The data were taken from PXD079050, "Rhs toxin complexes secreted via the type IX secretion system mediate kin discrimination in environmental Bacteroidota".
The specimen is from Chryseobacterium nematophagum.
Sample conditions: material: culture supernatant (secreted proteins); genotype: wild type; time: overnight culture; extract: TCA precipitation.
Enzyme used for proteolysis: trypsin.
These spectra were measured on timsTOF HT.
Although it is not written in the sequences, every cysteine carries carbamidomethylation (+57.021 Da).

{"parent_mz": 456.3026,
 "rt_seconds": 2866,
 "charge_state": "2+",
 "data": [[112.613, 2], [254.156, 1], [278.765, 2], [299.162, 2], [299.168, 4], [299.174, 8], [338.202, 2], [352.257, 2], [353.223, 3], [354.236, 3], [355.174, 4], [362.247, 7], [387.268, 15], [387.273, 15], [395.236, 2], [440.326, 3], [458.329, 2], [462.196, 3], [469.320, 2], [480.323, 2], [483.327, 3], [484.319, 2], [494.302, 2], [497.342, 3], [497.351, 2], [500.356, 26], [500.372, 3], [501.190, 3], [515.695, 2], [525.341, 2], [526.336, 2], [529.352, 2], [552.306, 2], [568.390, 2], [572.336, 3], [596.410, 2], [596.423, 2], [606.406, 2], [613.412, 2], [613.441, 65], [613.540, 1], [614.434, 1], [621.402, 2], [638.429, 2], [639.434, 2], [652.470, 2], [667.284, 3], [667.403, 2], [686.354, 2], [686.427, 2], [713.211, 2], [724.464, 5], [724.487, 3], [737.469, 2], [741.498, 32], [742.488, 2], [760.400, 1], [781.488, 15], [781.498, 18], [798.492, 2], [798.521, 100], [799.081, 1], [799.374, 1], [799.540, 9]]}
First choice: IGQLLLVR
Confidence: 99%
Other contenders: none close
Mods: none; Elemental formula: C42H78N12O10; Monoisotopic mass: 910.5964 Da; Mass error: -6.3 ppm; Matched intensity: 66%; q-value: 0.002; From protein: RHS repeat-associated core domain-containing protein (D1632_15395, A0A3M7L9P9); Organism: Chryseobacterium nematophagum; Order not fixed by the main ion series: V7-R8
Peak annotations: {"299.174": "b3", "387.273": "y3", "483.327": "y4-NH3", "497.342": "a5", "500.356": "y4", "525.341": "b5", "596.410": "y5-NH3", "613.441": "y5", "621.402": "b6-NH3", "638.429": "b6", "724.464": "y6-NH3", "741.498": "y6", "781.498": "y7-NH3", "798.521": "y7"}